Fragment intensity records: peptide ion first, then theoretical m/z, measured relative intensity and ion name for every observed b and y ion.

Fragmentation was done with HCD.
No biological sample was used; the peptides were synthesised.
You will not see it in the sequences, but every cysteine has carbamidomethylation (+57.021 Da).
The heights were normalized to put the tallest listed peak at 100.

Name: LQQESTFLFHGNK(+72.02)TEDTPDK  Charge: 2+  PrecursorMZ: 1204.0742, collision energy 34
(147.113,18) = y1
(242.150,38) = b2
(262.140,22) = y2
(359.193,100) = y3
(370.208,13) = b3
(460.240,47) = y4
(575.267,16) = y5
(805.357,12) = y7
(1176.538,32) = y10
(1313.597,29) = y11

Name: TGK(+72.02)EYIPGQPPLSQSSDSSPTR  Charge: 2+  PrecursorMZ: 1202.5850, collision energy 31
(175.119,17) = y1
(359.193,46) = b3
(373.219,10) = y3
(488.235,44) = b4
(547.283,24) = y5
(651.298,75) = b5
(679.831,21) = y13++
(749.342,6) = y7
(764.383,83) = b6
(820.897,17) = y16++
(836.374,2) = y8
(861.435,7) = b7
(877.439,6) = y17++
(918.457,7) = b8
(964.433,7) = y9
(1046.515,23) = b9
(1051.465,17) = y10
(1143.568,6) = b10
(1261.602,10) = y12
(1358.655,92) = y13
(1543.735,11) = y15
(1640.787,100) = y16
(1916.935,1) = y18

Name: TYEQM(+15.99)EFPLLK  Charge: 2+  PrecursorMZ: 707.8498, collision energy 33
(147.113,30) = y1
(260.197,27) = y2
(265.118,44) = b2
(373.281,8) = y3
(394.161,9) = b3
(470.334,100) = y4
(511.273,2) = y8++
(522.219,3) = b4
(617.402,24) = y5
(669.255,2) = b5
(746.445,18) = y6
(798.297,3) = b6
(893.480,22) = y7
(945.366,3) = b7
(1021.539,13) = y8
(1150.581,29) = y9